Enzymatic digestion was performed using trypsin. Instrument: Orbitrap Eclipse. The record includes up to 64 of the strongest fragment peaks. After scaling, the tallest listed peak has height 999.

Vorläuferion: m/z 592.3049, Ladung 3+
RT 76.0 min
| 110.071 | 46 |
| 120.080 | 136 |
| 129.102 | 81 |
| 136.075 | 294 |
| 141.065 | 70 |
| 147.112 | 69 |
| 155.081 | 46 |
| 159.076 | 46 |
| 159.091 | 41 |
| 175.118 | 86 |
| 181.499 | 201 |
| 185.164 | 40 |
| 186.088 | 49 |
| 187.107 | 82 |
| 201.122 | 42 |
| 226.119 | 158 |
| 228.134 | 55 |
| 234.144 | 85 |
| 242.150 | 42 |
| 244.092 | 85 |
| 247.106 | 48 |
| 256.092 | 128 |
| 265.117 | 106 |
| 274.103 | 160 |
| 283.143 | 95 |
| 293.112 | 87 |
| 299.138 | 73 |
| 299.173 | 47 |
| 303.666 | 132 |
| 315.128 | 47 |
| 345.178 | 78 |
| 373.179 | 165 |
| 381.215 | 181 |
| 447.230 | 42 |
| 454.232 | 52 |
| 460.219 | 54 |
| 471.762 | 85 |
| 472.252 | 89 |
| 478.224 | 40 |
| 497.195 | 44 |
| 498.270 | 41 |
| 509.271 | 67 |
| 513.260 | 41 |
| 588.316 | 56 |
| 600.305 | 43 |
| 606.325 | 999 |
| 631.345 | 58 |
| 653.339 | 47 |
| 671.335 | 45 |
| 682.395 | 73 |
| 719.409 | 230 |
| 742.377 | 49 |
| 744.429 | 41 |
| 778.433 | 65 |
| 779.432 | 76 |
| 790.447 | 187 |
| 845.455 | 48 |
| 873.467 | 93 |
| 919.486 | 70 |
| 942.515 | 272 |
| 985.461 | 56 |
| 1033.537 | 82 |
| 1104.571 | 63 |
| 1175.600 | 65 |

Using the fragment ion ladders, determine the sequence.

With a charge of 3+, the precursor at m/z 592.3049 amounts to 1773.893 Da as a neutral molecule.

y ladder from the C-terminus, baseline water + proton = 19.018:
y1 147.112: +128.094 = K
y2 234.144: +87.032 = S
y3 381.215: +147.071 = F
y4 509.271: +128.056 = Q
y5 606.325: +97.054 = P
y6 719.409: +113.084 = L/I
y7 790.447: +71.038 = A
y8 919.486: +129.039 = E
y9 1033.537: +114.051 = N
y10 1104.571: +71.034 = A
y11 1175.600: +71.029 = A
Last y ion to whole peptide (MH+): 599.30 = an open gap

From the N-terminus, the b series, with one proton (1.007) as its origin:
b2 159.076: +158.069 = possibly A + S, or G + T (order not shown)
b3 274.103: +115.027 = D
b4 373.179: +99.076 = V
b6 600.305: +227.126 = possibly A + R, or L/I + N, or Q + V (order not shown)
b7 671.335: +71.030 = A
b8 742.377: +71.042 = A
b10 985.461: +243.084 = possibly D + Q, or E + N, or G + W (order not shown)

That gives (158.069 Da)DV(227.126 Da)AANEALPQFSK; these steps do not settle the rest. L = Leu or Ile.

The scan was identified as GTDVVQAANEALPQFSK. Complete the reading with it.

158.069 = GT (calculated 158.069)
227.126 = VQ (calculated 227.127)
The whole peptide comes to 1773.890 Da, against 1773.893 measured.

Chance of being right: 0.99
Assignments:
Imm-F	120.080
y1-H2O	129.102
b2-H2O	141.065
y1	147.112
b2	159.076
internal AN	186.088
internal PQ	226.119
internal VQ	228.134
y2	234.144
internal NE	244.092
b3-H2O	256.092
b3	274.103
internal VQA	299.173
y5++	303.666
internal ANE	315.128
a4	345.178
b4	373.179
y3	381.215
b5-H2O	454.232
internal PQFS	460.219
y4	509.271
y11++	588.316
b6	600.305
y5	606.325
b7	671.335
y6	719.409
b8	742.377
y7	790.447
y8	919.486
b10	985.461
y9	1033.537
y10	1104.571
y11	1175.600